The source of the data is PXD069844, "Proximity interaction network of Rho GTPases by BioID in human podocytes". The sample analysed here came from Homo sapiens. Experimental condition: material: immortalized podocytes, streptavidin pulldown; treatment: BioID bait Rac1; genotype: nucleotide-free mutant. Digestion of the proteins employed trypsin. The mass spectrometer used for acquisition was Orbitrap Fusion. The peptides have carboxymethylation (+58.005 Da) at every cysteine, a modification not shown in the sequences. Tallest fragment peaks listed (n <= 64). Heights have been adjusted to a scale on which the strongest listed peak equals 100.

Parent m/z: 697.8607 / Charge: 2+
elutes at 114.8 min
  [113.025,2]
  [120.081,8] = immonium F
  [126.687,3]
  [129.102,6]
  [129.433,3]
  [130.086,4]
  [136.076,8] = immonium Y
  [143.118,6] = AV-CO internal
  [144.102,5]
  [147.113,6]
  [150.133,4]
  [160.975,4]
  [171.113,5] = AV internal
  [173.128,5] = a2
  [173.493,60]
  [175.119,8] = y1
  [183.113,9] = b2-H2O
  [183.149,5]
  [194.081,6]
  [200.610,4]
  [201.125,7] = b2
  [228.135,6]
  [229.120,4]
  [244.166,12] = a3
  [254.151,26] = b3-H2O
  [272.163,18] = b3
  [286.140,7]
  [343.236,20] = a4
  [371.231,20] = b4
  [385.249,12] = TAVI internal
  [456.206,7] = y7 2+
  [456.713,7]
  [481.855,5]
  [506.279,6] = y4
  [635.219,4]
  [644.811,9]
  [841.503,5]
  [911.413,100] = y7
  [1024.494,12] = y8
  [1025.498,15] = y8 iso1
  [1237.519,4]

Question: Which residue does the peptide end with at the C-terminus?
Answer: Arginine, written R.

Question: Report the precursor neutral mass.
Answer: Computed: 1393.707 Da. Method: (m/z − 1.00728) × 2.

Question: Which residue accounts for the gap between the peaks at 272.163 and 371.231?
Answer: It works out to 99.068, which fits valine (V) (residue mass 99.068).

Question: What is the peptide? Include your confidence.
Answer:
1) VTAVIPCFPYAR (confident)

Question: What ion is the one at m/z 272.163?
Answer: The signal at m/z 272.163 is annotated b3: the first 3 residues (VTA), charge 1+.

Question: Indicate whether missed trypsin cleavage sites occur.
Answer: None.

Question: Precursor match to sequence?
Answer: The mass error is +0.3 ppm, as the calculated m/z is 697.8605.